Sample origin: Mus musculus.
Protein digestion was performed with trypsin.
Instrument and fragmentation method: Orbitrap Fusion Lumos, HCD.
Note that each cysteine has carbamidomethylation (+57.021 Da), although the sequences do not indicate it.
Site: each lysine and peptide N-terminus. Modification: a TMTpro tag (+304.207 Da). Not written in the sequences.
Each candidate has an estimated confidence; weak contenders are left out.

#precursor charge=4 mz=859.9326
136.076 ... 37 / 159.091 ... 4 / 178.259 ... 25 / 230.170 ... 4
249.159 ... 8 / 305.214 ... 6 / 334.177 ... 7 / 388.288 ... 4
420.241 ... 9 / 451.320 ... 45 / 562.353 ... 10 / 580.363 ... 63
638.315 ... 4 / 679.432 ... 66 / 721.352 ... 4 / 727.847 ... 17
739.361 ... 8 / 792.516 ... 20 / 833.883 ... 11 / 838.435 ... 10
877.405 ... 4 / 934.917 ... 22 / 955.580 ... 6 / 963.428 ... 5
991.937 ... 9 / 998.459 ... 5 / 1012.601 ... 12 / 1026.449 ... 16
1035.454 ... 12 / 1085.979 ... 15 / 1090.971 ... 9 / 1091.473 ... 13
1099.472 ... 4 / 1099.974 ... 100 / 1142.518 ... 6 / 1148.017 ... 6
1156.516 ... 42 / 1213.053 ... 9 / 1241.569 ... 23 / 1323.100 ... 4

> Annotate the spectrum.
451.32	y1
580.36	y2
679.43	y3
792.52	y4
955.58	y5
1012.60	y6
420.24	b1
638.32	b3
739.36	b4
838.44	b5
998.46	b6
727.85	b9^2
833.88	b11^2
877.41	b12^2
934.92	b13^2
963.43	b14^2
991.94	b15^2
1035.45	b16^2
1099.97	b17^2
1156.52	b18^2
1213.05	b19^2
1241.57	b20^2
1323.10	b21^2
562.35	y2-H2O
721.35	b4-H2O
1026.45	b16-H2O^2
1090.97	b17-H2O^2
334.18	int. IGY
136.08	immonium Y
159.09	immonium W
305.21	cleaved tag
1091.47	b17-H2O^2 13C

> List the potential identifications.
DSMTVCWNRPDSDGGSEIIGYIVEK
Probability correct: 99%
Also possible: none close

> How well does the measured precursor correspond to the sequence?
We calculate m/z 859.9307, so the error is +2.2 ppm.